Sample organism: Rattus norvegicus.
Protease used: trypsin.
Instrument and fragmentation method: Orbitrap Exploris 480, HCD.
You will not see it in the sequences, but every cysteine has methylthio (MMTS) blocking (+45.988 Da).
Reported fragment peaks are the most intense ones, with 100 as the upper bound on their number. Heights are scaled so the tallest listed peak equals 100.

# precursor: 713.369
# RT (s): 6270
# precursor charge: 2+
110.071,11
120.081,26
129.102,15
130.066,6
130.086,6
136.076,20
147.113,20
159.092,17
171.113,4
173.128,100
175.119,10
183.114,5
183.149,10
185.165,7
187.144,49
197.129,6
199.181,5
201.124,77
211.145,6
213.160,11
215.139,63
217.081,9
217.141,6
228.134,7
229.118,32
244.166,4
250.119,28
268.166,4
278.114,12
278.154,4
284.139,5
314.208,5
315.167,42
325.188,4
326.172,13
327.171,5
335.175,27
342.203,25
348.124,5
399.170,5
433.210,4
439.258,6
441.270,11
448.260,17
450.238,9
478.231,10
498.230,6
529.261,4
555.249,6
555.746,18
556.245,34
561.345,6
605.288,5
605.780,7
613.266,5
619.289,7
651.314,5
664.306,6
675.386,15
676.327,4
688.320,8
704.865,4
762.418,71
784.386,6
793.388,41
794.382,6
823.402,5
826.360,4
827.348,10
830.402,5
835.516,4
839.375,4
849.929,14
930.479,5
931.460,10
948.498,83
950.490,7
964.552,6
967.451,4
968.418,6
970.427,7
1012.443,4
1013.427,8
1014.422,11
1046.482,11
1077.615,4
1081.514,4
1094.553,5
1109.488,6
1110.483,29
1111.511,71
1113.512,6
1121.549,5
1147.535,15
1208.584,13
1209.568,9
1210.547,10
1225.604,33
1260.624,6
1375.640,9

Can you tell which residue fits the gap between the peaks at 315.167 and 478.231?
That is a gap of 163.064, so it matches tyrosine (Y) (residue mass 163.063).

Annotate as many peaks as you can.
{"147.113": "y1", "278.154": "y2", "335.175": "y3", "448.260": "y4", "561.345": "y5", "675.386": "y6", "762.418": "y7", "948.498": "y8", "1225.604": "y10", "201.124": "b2", "315.167": "b3", "478.231": "b4", "664.306": "b5", "129.102": "y1-H2O", "130.086": "y1-NH3", "930.479": "y8-H2O", "1208.584": "y10-NH3", "183.114": "b2-H2O", "173.128": "a2", "450.238": "a4", "171.113": "LG internal", "228.134": "LN internal", "250.119": "NY-CO internal", "278.114": "NY internal", "136.076": "immonium Y", "159.092": "immonium W"}

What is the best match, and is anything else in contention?
SLNYWSNLLGMK (confidence 0.99)

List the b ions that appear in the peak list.
b2, b3, b4 and b5.

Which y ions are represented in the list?
y1, y2, y3, y4, y5, y6, y7, y8 and y10.

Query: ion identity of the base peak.
The ion observed at m/z 173.128 is a2. It represents the first 2 residues (SL), charge 1+, minus CO.